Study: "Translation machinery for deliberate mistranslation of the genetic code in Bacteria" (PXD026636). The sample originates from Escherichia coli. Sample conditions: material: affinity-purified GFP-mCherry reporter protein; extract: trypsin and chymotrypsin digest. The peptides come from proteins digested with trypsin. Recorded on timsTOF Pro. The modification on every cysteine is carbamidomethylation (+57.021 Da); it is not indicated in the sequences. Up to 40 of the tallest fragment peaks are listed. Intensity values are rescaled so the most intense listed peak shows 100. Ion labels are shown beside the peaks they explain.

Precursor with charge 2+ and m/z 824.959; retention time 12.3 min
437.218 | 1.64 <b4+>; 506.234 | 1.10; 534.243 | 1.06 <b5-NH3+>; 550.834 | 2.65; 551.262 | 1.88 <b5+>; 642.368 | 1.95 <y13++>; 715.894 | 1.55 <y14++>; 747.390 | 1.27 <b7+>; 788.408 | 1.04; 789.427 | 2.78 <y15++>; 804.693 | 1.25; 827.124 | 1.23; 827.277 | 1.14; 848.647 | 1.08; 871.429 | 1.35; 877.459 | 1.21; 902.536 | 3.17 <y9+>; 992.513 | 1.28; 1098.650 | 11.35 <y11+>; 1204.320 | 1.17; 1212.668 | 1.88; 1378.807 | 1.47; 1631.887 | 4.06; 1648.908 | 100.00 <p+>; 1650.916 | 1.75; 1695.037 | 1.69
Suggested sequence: AFFANPVLTGAVDKAK (0.90)
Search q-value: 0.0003; Protein match: 2,3-bisphosphoglycerate-independent phosphoglycerate mutase (gpmI, Q8XDE9); Position in protein: 92-107; Species: Escherichia coli; Precursor neutral mass: 1647.903 Da